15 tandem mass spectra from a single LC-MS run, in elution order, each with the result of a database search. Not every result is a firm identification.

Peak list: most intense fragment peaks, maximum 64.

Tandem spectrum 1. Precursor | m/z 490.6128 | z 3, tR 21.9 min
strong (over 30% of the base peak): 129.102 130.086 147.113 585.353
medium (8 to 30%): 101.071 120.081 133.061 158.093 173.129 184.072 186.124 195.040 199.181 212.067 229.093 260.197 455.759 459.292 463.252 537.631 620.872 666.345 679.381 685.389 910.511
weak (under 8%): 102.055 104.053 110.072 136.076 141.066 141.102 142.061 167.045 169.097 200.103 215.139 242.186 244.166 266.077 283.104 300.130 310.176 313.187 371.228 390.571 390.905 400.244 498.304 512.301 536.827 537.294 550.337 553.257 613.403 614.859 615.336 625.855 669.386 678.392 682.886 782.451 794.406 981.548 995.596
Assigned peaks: y1 +K (147.113); y2 +L (260.197); y4 +AQ (459.292); y9^2 (536.827); y10^2 +P (585.353); y10^3 (390.571); y11^2 +A (620.872); b2 +NN (229.093); b3 +A (300.130); y1-H2O (129.102); y1-NH3 (130.086); y2-H2O (242.186); y3-NH3 (371.228); y12-NH3^2 (669.386); b2-NH3 (212.067); b3-NH3 (283.104); int. PSK (313.187); imm Q (101.071); imm E (102.055); y10^3 M+1 (390.905)
Peptide candidates: {"NNAPSKREIAQLK at M+1": "99%"}
Bonds covered: 6 of 12; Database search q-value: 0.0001

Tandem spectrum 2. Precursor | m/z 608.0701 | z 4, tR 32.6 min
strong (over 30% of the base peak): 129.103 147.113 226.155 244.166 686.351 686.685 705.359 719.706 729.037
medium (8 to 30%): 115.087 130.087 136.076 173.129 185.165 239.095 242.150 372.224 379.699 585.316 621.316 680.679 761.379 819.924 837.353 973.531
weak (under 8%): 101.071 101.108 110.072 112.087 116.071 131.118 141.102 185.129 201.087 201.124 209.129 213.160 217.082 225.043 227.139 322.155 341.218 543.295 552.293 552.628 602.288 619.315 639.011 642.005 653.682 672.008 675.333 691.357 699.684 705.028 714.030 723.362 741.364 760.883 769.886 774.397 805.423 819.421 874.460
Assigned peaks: y1 +K (147.113); y2 +P (244.166); y4 +GA (372.224); y7 +STD (675.333); y8 +V (774.397); b5 (602.288); b6^2 +R (379.699); b11^2 (621.316); b15^3 (552.293); b16^3 +V (585.316); b19^3 +STD (686.351); b20^3 +G (705.359); b21^3 +A (729.037); y1-H2O (129.103); y1-NH3 (130.087); y2-H2O (226.155); y2-NH3 (227.139); b6-NH3 (741.364); b14-NH3^2 (769.886); b15-NH3^2 (819.421); int. VT-CO (173.129); int. VT (201.124); int. TD (217.082); imm Q (101.071); imm K (101.108); imm R-NH3 (112.087); b15^3 M+1 (552.628); b19^3 M+1 (686.685); b15-NH3^2 M+1 (819.924)
Peptide candidates: {"RSQTERPVTADRASVVSTDGAPK at M+1": "90%"}
Bonds covered: 9 of 22; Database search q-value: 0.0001

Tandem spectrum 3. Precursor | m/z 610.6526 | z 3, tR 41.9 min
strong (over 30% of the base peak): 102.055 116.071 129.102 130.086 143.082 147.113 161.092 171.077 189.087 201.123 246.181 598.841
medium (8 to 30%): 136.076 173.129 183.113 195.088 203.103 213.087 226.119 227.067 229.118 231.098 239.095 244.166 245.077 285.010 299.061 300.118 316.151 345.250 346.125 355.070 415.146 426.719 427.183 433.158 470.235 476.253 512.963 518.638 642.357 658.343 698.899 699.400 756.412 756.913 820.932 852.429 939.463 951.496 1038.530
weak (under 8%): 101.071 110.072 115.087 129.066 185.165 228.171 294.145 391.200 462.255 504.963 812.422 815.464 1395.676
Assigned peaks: y1 +K (147.113); y2 +V (246.181); y3 +V (345.250); y3^2 (173.129); y9 (815.464); y12^2 +PQR (598.841); y13^2 +S (642.357); y14^2 +L (698.899); y15^2 +D (756.412); y16^2 +E (820.932); b2 +ST (189.087); b4 +ED (433.158); y1-H2O (129.102); y1-NH3 (130.086); y2-H2O (228.171); y16-NH3^2 (812.422); b2-H2O (171.077); b3-H2O (300.118); b4-H2O (415.146); a2 (161.092); int. GA (129.066); int. LS-H2O (183.113); int. LS (201.123); int. TE-CO (203.103); int. TE-H2O (213.087); int. PQ (226.119); int. ED-H2O (227.067); int. DL (229.118); int. TE (231.098); int. ED (245.077); int. DLS (316.151); int. TED (346.125); imm Q (101.071); imm E (102.055); y14^2 M+1 (699.400); y15^2 M+1 (756.913)
Peptide candidates: {"STEDLSPQRSGPTGAVVK at M+1": "99%"}
Bonds covered: 9 of 17; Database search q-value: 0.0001

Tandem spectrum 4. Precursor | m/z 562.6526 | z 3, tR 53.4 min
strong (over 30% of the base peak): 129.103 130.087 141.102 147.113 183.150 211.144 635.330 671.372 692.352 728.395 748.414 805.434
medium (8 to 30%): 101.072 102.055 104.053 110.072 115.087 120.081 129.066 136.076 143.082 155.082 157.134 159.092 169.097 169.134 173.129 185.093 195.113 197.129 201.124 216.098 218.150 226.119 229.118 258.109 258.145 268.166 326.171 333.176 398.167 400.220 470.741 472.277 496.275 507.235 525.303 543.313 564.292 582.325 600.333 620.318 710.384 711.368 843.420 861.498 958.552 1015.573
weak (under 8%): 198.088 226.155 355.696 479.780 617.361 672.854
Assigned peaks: y1 +K (147.113); y4 +TC[Carbamidomethyl]R (564.292); y5 +A (635.330); y6 +I (748.414); y7 +L (861.498); y8 +P (958.552); y8^2 (479.780); b3 +[Carbamidomethyl]-KVD (400.220); b5 +LS (600.333); b6 +Q (728.395); y1-H2O (129.103); y1-NH3 (130.087); b2-NH3 (268.166); b4-NH3 (496.275); b5-H2O (582.325); b6-H2O (710.384); b6-NH3 (711.368); b6-H2O^2 (355.696); imm Q (101.072)
Peptide candidates: {"[Carbamidomethyl]-KVDLSQPLIATC[Carbamidomethyl]RK": "65%", "K[Carbamidomethyl]VDLSQPLIATC[Carbamidomethyl]RK": "10%"}

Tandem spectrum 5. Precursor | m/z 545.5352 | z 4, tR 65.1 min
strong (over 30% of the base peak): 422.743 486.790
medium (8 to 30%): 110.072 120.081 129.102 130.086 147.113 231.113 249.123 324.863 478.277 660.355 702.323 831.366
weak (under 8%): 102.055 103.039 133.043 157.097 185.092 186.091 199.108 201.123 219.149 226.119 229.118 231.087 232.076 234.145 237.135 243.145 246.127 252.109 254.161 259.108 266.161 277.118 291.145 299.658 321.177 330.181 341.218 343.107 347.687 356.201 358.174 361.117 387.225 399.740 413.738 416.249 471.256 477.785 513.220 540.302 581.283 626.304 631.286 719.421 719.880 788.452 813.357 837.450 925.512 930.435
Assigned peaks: y1 +K (147.113); y4 +PTA (416.249); y6 +FR (719.421); y8^2 +PR (486.790); y8^3 (324.863); y14^2 (837.450); b2 +EF (277.118); y1-H2O (129.102); y1-NH3 (130.086); y2-NH3 (201.123); y8-H2O^2 (477.785); y8-NH3^2 (478.277); b2-H2O (259.108); b3-H2O (358.174); b7-H2O (831.366); a1 (102.055); a2 (249.123); int. PT (199.108); int. VE (229.118); int. AC[Carbamidomethyl] (232.076); int. NK (243.145); int. PR (254.161); int. EAC[Carbamidomethyl]-H2O (343.107); int. EAC[Carbamidomethyl] (361.117); int. LNKD (471.256); imm F (120.081); imm C(cam) (133.043)
Peptide candidates: {"EFVEAC[Carbamidomethyl]LNKDPRFRPTAK at M+1": "90%"}
Bonds covered: 6 of 17; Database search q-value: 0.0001

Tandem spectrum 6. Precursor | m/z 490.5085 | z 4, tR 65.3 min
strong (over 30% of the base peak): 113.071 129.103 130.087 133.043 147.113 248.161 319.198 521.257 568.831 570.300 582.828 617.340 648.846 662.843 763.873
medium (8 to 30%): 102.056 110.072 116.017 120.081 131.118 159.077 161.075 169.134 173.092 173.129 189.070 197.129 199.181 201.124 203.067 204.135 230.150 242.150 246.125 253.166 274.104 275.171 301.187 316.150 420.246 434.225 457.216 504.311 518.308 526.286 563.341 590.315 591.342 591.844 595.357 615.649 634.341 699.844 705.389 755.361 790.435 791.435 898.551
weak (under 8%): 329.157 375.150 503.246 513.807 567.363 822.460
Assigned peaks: y1 +K (147.113); y2 +T (248.161); y3 +A (319.198); y4 +D (434.225); y5 +S (521.257); y6 +L (634.341); y16^3 (615.649); b2 +LQ (242.150); b5 +GRD (570.300); b7^2 +LR (420.246); b9^2 +PV (518.308); b10^2 +E (582.828); b11^2 +C[Carbamidomethyl] (662.843); y1-H2O (129.103); y1-NH3 (130.087); y2-H2O (230.150); y3-H2O (301.187); y5-H2O (503.246); b7-NH3 (822.460); int. PV-CO (169.134); int. AT (173.092); int. LS-CO (173.129); int. PV (197.129); int. LS (201.124); int. SD (203.067); int. SDA (274.104); int. LSD (316.150); int. GRD (329.157); int. SDAT (375.150); int. QGRD (457.216); imm E (102.056); imm C(cam) (133.043)
Peptide candidates: {"LQGRDLRPVEC[Carbamidomethyl]LSDATK at M+1": "99%"}
Bonds covered: 12 of 16; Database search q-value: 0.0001

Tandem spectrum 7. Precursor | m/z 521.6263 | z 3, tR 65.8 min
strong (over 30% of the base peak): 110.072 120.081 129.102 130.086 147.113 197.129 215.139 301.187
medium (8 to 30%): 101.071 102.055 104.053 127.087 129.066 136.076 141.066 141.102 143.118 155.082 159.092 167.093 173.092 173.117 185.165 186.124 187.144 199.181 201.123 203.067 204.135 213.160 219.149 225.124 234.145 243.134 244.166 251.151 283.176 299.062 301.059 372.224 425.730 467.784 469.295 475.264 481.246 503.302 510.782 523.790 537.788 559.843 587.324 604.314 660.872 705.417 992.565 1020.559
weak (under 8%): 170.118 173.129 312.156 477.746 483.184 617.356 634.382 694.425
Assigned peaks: y1 +K (147.113); y2 +G (204.135); y3 +P (301.187); y4 +A (372.224); y8^2 (467.784); y9^2 +A (503.302); y10^2 +I (559.843); y11^2 +D (617.356); y12^2 +S (660.872); b2 +EL (243.134); y1-H2O (129.102); y1-NH3 (130.086); y2-H2O (186.124); y3-H2O (283.176); b2-H2O (225.124); b3-H2O (312.156); b8-H2O^2 (481.246); b9-H2O^2 (537.788); b10-H2O^2 (587.324); a1 (102.055); a2 (215.139); int. PG-CO (127.087); int. PG (155.082); int. LS-CO (173.129); int. IV-CO (185.165); int. LS (201.123); int. SD (203.067); int. IV (213.160); imm H (110.072)
Peptide candidates: {"ELSDIAH[Carbamidomethyl]RIVAPGK": "70%"}

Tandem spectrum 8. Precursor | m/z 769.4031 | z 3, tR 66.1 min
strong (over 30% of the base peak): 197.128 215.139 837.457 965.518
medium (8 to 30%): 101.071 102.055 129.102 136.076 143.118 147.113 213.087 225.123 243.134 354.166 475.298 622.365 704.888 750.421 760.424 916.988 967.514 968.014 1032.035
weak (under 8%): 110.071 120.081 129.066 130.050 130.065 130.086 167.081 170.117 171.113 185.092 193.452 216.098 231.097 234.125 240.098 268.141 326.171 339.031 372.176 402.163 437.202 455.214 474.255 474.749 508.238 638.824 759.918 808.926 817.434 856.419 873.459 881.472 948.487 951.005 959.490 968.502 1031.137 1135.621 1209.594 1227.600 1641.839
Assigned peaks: y1 +K (147.113); y4 +TRA (475.298); y5 +F (622.365); y6 +Q (750.421); y7 +S (837.457); y8 +Q (965.518); y10 +GI (1135.621); y14^2 (817.434); y15^2 +Q (881.472); y16^2 +A (916.988); y17^2 +T (967.514); y18^2 +E (1032.035); b2 +EL (243.134); b3 +E (372.176); b11 (1227.600); y1-H2O (129.102); y1-NH3 (130.086); y8-NH3 (948.487); y8-H2O^2 (474.255); y8-NH3^2 (474.749); y14-NH3^2 (808.926); b2-H2O (225.123); b3-H2O (354.166); b4-H2O (455.214); b11-H2O (1209.594); a1 (102.055); a2 (215.139); int. LG-CO (143.118); int. LG (171.113); int. ET-H2O (213.087); int. QS (216.098); int. ET (231.097); imm Q (101.071); imm F (120.081); y17^2 M+1 (968.014)
Peptide candidates: {"ELETAQDRNLGIQSQFTRAK at M+1": "99%"}
Bonds covered: 13 of 19; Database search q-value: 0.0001

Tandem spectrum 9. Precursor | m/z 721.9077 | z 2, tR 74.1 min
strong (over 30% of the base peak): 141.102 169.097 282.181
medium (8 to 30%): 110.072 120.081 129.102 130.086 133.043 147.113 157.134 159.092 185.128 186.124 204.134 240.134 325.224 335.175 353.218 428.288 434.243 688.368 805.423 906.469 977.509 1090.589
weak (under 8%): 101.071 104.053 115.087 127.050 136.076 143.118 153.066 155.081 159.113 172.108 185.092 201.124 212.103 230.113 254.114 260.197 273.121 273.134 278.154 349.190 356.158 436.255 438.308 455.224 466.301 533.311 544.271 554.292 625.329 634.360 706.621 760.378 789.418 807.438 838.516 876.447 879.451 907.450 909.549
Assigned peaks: y1 +K (147.113); y2 +M[Carbamidomethyl] (335.175); y3 +V (434.243); y4 +V (533.311); y5 +T (634.360); y7 +GN (805.423); y8 +T (906.469); y9 +A (977.509); y10 +L (1090.589); b2 +LA (185.128); b3 +P (282.181); b4 +A (353.218); b5 +L (466.301); y1-H2O (129.102); y1-NH3 (130.086); a2 (157.134); a4 (325.224); a5 (438.308); int. ATG-H2O (212.103); int. ATG (230.113); int. APA (240.134); int. TGN (273.121); imm M (104.053)
Peptide candidates: {"LAPALATGNTVVM[Carbamidomethyl]K": "60%", "LAPALATGNTVVMK[Carbamidomethyl]": "10%"}

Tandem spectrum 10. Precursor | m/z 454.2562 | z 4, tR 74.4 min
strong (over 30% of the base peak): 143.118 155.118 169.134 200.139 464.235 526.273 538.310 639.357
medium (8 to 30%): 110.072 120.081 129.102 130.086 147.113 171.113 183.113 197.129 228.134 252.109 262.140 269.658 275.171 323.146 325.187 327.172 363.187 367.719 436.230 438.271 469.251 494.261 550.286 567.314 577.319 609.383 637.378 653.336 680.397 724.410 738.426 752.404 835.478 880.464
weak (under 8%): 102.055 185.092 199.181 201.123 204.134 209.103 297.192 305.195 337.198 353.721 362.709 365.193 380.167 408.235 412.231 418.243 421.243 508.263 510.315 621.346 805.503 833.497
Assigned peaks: y1 +K (147.113); y2 +G (204.134); y3 +A (275.171); y4 +H (412.231); y5 +G (469.251); y6 +G (526.273); y7 +I (639.357); y8 +V (738.426); y9 +P (835.478); y9^2 (418.243); b2 +[Carbamidomethyl]-GL (228.134); b8 (880.464); y1-H2O (129.102); y1-NH3 (130.086); a2 (200.139); int. GGH (252.109); int. GGHA (323.146); int. IGGH (365.193); int. PARVN (538.310); int. PARVNV (637.378); imm H (110.072)
Peptide candidates: {"[Carbamidomethyl]-GLDPARVNVPVIGGHAGK": "65%"}

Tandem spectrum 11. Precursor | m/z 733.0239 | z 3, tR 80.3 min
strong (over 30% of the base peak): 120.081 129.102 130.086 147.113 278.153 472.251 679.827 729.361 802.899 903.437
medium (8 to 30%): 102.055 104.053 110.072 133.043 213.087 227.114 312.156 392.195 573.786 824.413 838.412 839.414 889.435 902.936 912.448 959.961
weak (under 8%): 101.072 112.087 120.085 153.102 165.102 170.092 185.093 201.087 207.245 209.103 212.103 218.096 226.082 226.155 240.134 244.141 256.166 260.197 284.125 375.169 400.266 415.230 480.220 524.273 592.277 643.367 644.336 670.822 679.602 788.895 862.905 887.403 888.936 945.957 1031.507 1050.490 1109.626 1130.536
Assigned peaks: y1 +K (147.113); y2 +M (278.153); y3 +N (392.195); y5 +AE (592.277); y7 +VF (838.412); y9 +PD (1050.490); y15^2 (862.905); b2 +SR (244.141); b4 +LD (472.251); b10^2 (573.786); b12^2 +PD (679.827); b13^2 +V (729.361); b14^2 +F (802.899); b16^2 +AE (902.936); b17^2 +N (959.961); y1-H2O (129.102); y1-NH3 (130.086); y3-NH3 (375.169); b2-NH3 (227.114); b8-NH3^2 (480.220); b12-H2O^2 (670.822); int. PD-CO (185.093); int. AE (201.087); int. PD (213.087); int. APD (284.125); int. PDV (312.156); imm E (102.055); imm M (104.053); imm R-NH3 (112.087); imm F (120.081); imm C(cam) (133.043); y7 M+1 (839.414); b16^2 M+1 (903.437)
Peptide candidates: {"SRLDSRTC[Carbamidomethyl]VAPDVFAENMK at M+1": "99%"}
Bonds covered: 9 of 18; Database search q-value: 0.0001

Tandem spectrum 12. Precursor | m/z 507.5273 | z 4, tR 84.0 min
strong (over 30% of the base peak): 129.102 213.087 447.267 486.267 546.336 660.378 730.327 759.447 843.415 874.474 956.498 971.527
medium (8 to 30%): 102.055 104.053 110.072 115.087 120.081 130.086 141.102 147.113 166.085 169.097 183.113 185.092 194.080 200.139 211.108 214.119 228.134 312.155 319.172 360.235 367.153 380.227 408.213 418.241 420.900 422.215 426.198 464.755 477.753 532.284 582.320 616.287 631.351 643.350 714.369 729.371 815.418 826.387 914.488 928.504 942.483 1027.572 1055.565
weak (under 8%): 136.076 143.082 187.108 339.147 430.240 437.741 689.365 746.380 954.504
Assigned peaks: y1 +K (147.113); y3 +GR (360.235); y4 +S (447.267); y5 +V (546.336); y6 +N (660.378); y7 +V (759.447); y7^2 (380.227); y8 +D (874.474); y8^2 (437.741); y9 +P (971.527); y9^2 (486.267); b2 +LN (228.134); b6 (714.369); b7 +E (843.415); b7^2 (422.215); b8 +I (956.498); b9 +V (1055.565); y1-H2O (129.102); y1-NH3 (130.086); y4-NH3 (430.240); y6-NH3 (643.350); y9-NH3 (954.504); y9-NH3^2 (477.753); b2-NH3 (211.108); b7-NH3 (826.387); a2 (200.139); a7 (815.418); a8 (928.504); a9 (1027.572); int. VS-H2O (169.097); int. PD-CO (185.092); int. VS (187.108); int. PD (213.087); int. VN (214.119); int. VPD (312.155); int. PDVN (426.198); imm E (102.055)
Peptide candidates: {"LNLRGC[Carbamidomethyl]EIVPDVNVSGRK at M+1": "99%"}
Bonds covered: 12 of 17; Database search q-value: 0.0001

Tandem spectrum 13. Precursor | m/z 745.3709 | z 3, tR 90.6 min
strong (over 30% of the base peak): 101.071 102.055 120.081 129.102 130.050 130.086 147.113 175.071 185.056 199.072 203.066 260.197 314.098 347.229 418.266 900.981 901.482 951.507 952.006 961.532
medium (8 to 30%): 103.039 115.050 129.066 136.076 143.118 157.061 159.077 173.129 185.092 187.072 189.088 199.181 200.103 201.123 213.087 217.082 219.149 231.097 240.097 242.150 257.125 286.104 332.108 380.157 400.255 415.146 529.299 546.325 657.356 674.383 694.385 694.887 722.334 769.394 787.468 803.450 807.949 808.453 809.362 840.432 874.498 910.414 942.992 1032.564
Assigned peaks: y1 +K (147.113); y2 +L (260.197); y3 +S (347.229); y4 +A (418.266); y5 +Q (546.325); y6 +Q (674.383); y7 +L (787.468); y8 +S (874.498); y9 +S (961.532); y10 +A (1032.564); y13^2 +RQA (694.385); y15^2 +NI (807.949); y17^2 +GE (900.981); y18^2 +T (951.507); b2 +DS (203.066); b3 +E (332.108); y1-H2O (129.102); y1-NH3 (130.086); y4-H2O (400.255); y4-NH3^2 (201.123); y5-NH3 (529.299); y6-NH3 (657.356); y18-NH3^2 (942.992); b2-H2O (185.056); b3-H2O (314.098); b4-H2O (415.146); a2 (175.071); int. TG (159.077); int. GE (187.072); int. SE-CO (189.088); int. SE-H2O (199.072); int. QA (200.103); int. ET-H2O (213.087); int. SE (217.082); int. ET (231.097); int. LQ (242.150); int. QQ (257.125); imm Q (101.071); imm E (102.055); y13^2 M+1 (694.887); y15^2 M+1 (808.453); y17^2 M+1 (901.482); y18^2 M+1 (952.006)
Peptide candidates: {"DSETGENIRQAASSLQQASLK at M+1": "65%", "DSETGEN[Deamidated]IRQAASSLQQASLK": "20%"}

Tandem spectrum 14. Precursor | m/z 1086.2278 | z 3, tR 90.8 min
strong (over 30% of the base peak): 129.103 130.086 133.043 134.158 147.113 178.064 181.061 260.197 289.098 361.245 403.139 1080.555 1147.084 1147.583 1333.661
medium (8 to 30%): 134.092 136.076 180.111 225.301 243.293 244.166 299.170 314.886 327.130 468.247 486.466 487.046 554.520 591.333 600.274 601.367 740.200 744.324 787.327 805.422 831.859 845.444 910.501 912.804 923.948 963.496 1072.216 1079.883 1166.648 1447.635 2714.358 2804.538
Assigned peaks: y1 +K (147.113); y2 +I (260.197); y3 +T (361.245); y5 +TE (591.333); y8 +KED (963.496); b2 +C[Carbamidomethyl]Q (289.098); b3 +N (403.139); b14^2 (805.422); b20^2 (1147.084); y1-H2O (129.103); y1-NH3 (130.086); b15-NH3^2 (845.444); b19-H2O^2 (1080.555); a1 (133.043); precursor-H2O^3 (1079.883); int. NAL (299.170); b20^2 M+1 (1147.583)
Peptide candidates: {"C[Carbamidomethyl]QNALQQVVARQGRPVVIC[Carbamidomethyl]DKEDTETIK at M+1": "90%"}
Bonds covered: 8 of 27; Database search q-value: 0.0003

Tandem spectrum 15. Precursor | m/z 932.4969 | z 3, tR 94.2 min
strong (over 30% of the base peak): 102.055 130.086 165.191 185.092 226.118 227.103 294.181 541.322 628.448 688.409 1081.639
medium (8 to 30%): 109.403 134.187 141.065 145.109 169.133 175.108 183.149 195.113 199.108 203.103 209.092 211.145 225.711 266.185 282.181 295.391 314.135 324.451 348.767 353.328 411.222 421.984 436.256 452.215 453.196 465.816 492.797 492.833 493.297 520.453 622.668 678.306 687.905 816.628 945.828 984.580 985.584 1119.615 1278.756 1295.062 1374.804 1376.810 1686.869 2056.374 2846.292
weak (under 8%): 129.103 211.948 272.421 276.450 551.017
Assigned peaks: y5 (628.448); y9 (984.580); y9^2 (492.797); y10 +P (1081.639); y10^2 (541.322); y13 +PPV (1374.804); y13^2 (687.905); b2 +TT (203.103); y1-H2O (129.103); y1-NH3 (130.086); b2-H2O (185.092); b3-H2O (314.135); a2 (175.108); int. PIA (282.181); int. PPV (294.181); int. PIAE (411.222); int. PQPI (436.256); int. PEPQ (452.215); int. EPEP (453.196); int. PEPEPQ (678.306); imm E (102.055); y9^2 M+1 (493.297); y13^2 M+1 (688.409); y9 M+1 (985.584)
Peptide candidates: {"TTEPEPEPQPIAEPPVPPSGDLRLVK at M+2": "60%"}

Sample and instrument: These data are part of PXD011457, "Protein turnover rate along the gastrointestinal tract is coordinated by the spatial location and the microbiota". The sample is from Mus musculus. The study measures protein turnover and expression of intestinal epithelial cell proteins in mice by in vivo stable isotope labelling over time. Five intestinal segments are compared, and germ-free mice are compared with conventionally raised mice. Sample details: fraction: SAX fraction pH 11. Proteolysis was carried out with trypsin. Precursor fragmentation: HCD.